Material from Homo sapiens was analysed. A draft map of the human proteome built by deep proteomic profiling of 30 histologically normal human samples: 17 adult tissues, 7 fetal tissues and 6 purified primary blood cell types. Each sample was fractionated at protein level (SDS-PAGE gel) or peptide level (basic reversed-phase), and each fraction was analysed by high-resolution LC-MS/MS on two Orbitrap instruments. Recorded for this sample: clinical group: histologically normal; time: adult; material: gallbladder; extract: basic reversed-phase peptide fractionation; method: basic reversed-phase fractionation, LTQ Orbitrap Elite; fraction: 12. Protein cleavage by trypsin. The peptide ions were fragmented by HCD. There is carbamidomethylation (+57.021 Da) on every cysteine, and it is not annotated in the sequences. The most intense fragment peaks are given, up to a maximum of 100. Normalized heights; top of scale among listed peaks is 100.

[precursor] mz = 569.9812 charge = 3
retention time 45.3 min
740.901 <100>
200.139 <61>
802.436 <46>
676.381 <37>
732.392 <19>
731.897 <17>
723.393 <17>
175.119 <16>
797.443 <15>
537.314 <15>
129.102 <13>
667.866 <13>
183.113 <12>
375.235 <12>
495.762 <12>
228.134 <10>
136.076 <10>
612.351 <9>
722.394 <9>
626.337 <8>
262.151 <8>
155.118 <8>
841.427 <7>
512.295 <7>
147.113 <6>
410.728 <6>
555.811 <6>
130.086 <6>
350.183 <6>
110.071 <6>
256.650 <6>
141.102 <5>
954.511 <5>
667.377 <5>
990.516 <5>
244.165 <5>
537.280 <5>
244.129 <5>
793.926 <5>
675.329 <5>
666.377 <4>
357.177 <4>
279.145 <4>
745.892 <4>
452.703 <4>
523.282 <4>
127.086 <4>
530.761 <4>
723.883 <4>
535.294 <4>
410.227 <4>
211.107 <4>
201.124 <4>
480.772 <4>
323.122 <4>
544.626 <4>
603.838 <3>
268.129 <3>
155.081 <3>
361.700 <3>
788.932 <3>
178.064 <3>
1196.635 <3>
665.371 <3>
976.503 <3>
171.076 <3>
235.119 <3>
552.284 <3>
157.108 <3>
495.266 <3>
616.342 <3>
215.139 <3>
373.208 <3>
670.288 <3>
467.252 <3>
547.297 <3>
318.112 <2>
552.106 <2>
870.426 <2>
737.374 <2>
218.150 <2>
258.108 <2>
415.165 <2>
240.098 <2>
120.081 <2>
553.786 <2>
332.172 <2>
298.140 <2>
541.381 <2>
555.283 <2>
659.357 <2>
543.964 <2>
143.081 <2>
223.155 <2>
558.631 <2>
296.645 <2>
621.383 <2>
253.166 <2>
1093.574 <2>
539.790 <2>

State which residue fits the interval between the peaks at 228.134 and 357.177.
A difference of 129.043 is observed; it matches glutamate (E), residue mass 129.043.

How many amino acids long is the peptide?
14 residues.

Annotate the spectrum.
ion	m/z
y1	175.119
y2	262.151
y3	375.235
y4	512.295
y4^2+	256.650
y5	626.337
y7	841.427
y8	954.511
y9^2+	555.811
y10^2+	612.351
y11^2+	676.381
y12^2+	740.901
y13^2+	797.443
b2	228.134
b3	357.177
b10	1196.635
y1-H2O	157.108
y4-NH3	495.266
y6-NH3	737.374
y9-NH3^2+	547.297
y10-NH3^2+	603.838
y11-H2O^2+	667.377
y11-NH3^2+	667.866
y12-H2O^2+	731.897
y12-NH3^2+	732.392
y13-NH3^2+	788.932
b2-NH3	211.107
a2	200.139
int LS-H2O	183.113
int LS	201.124
int EQ-H2O	240.098
int EQ	258.108
immonium H	110.071

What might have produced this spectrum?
{"NLEQLRLSQNHISR": 0.99}

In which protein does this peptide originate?
Prolargin (PRELP, P51888), residues 172 to 185.

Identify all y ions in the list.
y1, y2, y3, y4, y5, y7, y8, y9, y10, y11, y12 and y13.

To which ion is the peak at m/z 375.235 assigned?
m/z 375.235 corresponds to y3, i.e. the last 3 residues (ISR), charge 1+.